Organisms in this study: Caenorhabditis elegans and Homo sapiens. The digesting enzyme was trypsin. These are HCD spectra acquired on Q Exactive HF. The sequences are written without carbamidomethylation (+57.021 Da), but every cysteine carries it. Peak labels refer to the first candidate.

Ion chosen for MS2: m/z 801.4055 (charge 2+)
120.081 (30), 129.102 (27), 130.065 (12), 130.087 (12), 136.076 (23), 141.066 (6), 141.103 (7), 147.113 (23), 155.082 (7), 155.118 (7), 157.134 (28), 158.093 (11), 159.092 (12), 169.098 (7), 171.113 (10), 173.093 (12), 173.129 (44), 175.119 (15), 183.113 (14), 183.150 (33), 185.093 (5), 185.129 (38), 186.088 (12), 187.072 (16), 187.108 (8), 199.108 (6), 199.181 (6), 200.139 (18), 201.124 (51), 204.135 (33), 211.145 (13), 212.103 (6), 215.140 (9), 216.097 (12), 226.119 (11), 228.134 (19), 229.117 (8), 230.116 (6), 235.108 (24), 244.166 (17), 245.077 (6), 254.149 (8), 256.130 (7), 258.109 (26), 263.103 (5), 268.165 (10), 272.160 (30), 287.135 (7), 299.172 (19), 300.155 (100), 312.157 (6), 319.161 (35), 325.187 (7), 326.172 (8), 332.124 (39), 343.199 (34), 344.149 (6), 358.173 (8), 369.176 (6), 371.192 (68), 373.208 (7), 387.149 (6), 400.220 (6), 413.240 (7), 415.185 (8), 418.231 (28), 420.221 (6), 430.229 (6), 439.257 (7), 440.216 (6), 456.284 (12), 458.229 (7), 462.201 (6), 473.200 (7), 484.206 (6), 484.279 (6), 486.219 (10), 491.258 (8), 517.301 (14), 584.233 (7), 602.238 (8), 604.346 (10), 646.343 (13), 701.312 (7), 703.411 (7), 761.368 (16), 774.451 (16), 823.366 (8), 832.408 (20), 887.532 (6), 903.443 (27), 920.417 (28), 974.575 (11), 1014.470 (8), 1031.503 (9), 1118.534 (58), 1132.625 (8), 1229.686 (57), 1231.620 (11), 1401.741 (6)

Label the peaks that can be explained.
129.10: y1-H2O
130.09: y1-NH3
147.11: y1
157.13: a2
185.13: b2
187.11: y2-NH3
204.14: y2
258.11: int(ADA)
272.16: a3
287.14: int(SQA)
300.16: b3
319.16: y3
343.20: a4
344.15: int(DEV)
358.17: int(SQAA)
371.19: b4
387.15: int(AADE)
400.22: y4-H2O
415.19: int(ADEV)
418.23: y4
456.28: a5
484.28: b5
517.30: y5
646.34: y6
761.37: y7
832.41: y8
903.44: y9
1014.47: y10-NH3
1031.50: y10
1118.53: y11
1231.62: y12

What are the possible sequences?
LADAISQAADEVVDGK - confident, 99%

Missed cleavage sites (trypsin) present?
Zero missed sites.

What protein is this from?
Probable fumarate hydratase, mitochondrial (fum-1, O17214, Caenorhabditis elegans), residues 107 to 122.

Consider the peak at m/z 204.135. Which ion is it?
It is y2 at m/z 204.135: the last 2 residues (GK), charge 1+.

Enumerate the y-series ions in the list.
y1, y2, y3, y4, y5, y6, y7, y8, y9, y10, y11 and y12.